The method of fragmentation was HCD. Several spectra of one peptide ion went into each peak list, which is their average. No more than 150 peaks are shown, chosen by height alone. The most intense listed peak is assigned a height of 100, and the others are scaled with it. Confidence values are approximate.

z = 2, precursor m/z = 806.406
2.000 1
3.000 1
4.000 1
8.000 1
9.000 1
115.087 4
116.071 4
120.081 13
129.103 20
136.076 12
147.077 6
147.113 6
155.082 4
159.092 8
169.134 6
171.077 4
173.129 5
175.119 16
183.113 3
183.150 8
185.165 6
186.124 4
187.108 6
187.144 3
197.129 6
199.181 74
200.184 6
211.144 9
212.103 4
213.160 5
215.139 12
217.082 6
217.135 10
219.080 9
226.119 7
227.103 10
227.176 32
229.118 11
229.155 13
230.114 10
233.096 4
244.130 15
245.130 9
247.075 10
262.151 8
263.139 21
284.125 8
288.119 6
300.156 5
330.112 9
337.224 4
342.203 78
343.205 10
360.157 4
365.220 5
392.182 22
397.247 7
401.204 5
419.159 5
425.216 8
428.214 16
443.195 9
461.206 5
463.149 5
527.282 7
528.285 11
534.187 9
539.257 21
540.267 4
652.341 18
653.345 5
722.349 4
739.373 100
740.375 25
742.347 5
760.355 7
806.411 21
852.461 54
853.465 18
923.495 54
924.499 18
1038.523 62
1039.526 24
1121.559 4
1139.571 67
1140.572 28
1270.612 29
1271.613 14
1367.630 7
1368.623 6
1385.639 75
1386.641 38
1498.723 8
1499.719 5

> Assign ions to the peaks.
175.12 y(1) | 262.15 y(2) | 425.22 y(3) | 539.26 y(4) | 652.34 y(5) | 739.37 y(6) | 852.46 y(7) | 923.50 y(8) | 1038.52 y(9) | 1139.57 y(10) | 1270.61 y(11) | 1385.64 y(12) | 1498.72 y(13) | 227.18 b(2) | 342.20 b(3) | 760.36 b(7) | 722.35 y(6)-NH3 | 1121.56 y(10)-H2O | 1367.63 y(12)-H2O | 742.35 b(7)-H2O | 199.18 a(2) | 806.41 precursor^2+ | 217.08 int(TD) | 219.08 int(DM-CO) | 229.12 int(LD) | 233.10 int(MT) | 247.08 int(DM) | 288.12 int(TDA) | 300.16 int(DAI) | 360.16 int(LDM) | 401.20 int(TDAI) | 419.16 int(MTDA) | 461.21 int(LDMT) | 463.15 int(DMTD) | 136.08 imm(Y) | 200.18 a(2) isotope | 343.21 b(3) isotope | 540.27 y(4) isotope | 653.35 y(5) isotope | 740.38 y(6) isotope | 853.47 y(7) isotope | 924.50 y(8) isotope | 1039.53 y(9) isotope | 1140.57 y(10) isotope | 1271.61 y(11) isotope | 1368.62 y(12)-H2O isotope | 1386.64 y(12) isotope | 1499.72 y(13) isotope

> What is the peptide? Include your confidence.
ILDMTDAISLNYSR
Conf.: 99%
Other contenders: none close

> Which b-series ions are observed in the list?
b2, b3 and b7.